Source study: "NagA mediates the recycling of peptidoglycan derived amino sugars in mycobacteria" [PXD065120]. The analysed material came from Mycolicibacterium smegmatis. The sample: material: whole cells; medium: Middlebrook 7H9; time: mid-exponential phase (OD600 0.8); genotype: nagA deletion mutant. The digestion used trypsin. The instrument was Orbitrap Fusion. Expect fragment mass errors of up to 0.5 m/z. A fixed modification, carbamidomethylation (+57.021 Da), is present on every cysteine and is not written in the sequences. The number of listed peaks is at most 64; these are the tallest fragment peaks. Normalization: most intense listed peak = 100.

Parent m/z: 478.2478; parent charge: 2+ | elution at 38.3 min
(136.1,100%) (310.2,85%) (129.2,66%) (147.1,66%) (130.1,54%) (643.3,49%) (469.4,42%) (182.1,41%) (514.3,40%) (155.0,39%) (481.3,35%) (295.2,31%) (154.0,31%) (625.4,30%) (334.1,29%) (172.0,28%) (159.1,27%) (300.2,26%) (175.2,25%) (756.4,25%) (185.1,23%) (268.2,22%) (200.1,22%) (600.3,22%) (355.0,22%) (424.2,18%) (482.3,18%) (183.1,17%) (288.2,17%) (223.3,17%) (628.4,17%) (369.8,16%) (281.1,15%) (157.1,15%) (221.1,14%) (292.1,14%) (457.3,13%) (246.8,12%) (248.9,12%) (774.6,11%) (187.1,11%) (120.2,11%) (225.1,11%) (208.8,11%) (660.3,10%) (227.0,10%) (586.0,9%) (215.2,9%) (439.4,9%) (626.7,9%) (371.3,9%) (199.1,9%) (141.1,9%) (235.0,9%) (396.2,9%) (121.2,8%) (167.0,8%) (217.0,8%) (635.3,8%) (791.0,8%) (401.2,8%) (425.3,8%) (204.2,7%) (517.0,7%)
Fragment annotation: 120.2 -> imm F | 129.2 -> y1-H2O | 136.1 -> imm Y | 147.1 -> y1 | 172.0 -> a2 | 182.1 -> b2-H2O | 200.1 -> b2 | 292.1 -> y2-H2O | 295.2 -> b3-H2O | 310.2 -> y2 | 424.2 -> b4-H2O | 457.3 -> y3 | 469.4 -> precursor-H2O(2+) | 481.3 -> b5-H2O | 514.3 -> y4 | 628.4 -> b6-H2O | 643.3 -> y5 | 756.4 -> y6
Proposed sequence: QAIEGFYK (0.99)
Modified residues: none
Chemical formula: C45H66N10O13
Precursor mass error: -0.0 ppm
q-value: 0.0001
Precursor neutral mass: 954.481 Da